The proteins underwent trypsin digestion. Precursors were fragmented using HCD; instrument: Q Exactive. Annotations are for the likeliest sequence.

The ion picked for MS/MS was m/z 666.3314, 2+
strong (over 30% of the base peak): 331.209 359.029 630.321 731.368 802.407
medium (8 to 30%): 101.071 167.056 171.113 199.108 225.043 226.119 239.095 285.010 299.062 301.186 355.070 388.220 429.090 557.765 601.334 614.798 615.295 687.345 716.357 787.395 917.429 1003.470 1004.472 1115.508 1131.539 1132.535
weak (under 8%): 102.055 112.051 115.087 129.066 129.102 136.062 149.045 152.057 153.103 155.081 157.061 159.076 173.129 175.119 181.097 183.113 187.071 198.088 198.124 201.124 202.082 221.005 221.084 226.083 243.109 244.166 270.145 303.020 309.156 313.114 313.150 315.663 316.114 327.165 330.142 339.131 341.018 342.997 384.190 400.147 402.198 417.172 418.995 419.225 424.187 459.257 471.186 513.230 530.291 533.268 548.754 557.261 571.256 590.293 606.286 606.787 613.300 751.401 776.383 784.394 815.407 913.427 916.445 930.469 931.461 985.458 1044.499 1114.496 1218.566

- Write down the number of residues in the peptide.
  13 amino acid residues.

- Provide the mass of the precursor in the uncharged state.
  1330.648 Da; that is (m/z − 1.00728) times 2.

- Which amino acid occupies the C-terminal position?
  Arginine, symbol R.

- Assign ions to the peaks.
  630.32 y6
802.41 y8
331.21 y3
731.37 y7
101.07 Q immonium
1132.54 y11+i
1131.54 y11
557.77 y11-NH3^2
175.12 y1
201.12 b2
930.47 y9
513.23 b5-NH3
784.39 y8-H2O
173.13 a2
270.15 b3-H2O
1044.50 y10
402.20 b4
183.11 b2-H2O
330.14 internal-SNQ
613.30 y6-NH3
1218.57 y12
417.17 internal-SSNQ
533.27 y5
315.66 y6^2
384.19 b4-H2O

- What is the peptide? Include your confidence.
  LSSNQATPSDGVR
Posterior probability: 0.99
Other candidates: nothing close

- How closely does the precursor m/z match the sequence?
  The calculated m/z equals 666.3311; accordingly, the error equals +0.4 ppm.

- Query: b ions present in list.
  b2 and b4.